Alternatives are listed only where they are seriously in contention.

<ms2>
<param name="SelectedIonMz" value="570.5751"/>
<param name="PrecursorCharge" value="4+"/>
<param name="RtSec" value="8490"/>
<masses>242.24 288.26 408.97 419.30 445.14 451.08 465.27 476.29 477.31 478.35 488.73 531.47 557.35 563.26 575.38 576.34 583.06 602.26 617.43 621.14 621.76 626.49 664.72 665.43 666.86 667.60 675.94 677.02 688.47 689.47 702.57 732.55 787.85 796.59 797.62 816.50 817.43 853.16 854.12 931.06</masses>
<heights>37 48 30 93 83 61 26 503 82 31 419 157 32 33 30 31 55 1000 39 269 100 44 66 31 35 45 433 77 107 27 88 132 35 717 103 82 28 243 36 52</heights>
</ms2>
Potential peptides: {"(tmt)-EK(tmt)DGEFSVLQLVGMLR": 0.99}
Modifications: a TMT 6/10/11-plex tag on the N-terminus and a TMT 6/10/11-plex tag on K2 | Elemental formula: C96[13C]8H173N23[15N]2O29S | Precursor mass error: -2.1 ppm | Explained intensity: 51% | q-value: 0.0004 | Protein match: Ephrin type-A receptor 2 (EPHA2, P29317) | Measured neutral mass: 2278.271 Da | Order not fixed by the main ion series: E1-G4, E5-F6, L15-R16
Identified fragments: y2 (288.26); y7++ (408.97); y3 (419.30); b4++ (445.14); y8++ (465.27); y4 (476.29); y4 isotope (477.31); y5-H2O (557.35); y5 (575.38); b6++ (583.06); b7++ (626.49); b8++ (675.94); y6 (688.47); y6 isotope (689.47); b9++ (732.55); b10++ (796.59); y7 (816.50); y7 isotope (817.43); b11++ (853.16); b13++ (931.06)

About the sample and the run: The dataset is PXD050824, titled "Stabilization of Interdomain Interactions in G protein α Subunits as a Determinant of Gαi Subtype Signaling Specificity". Source organism: Homo sapiens. The peptides come from proteins digested with trypsin. Instrument: Orbitrap Fusion (fragmentation by CID). Low-resolution MS/MS; allow 0.5 m/z on fragment masses.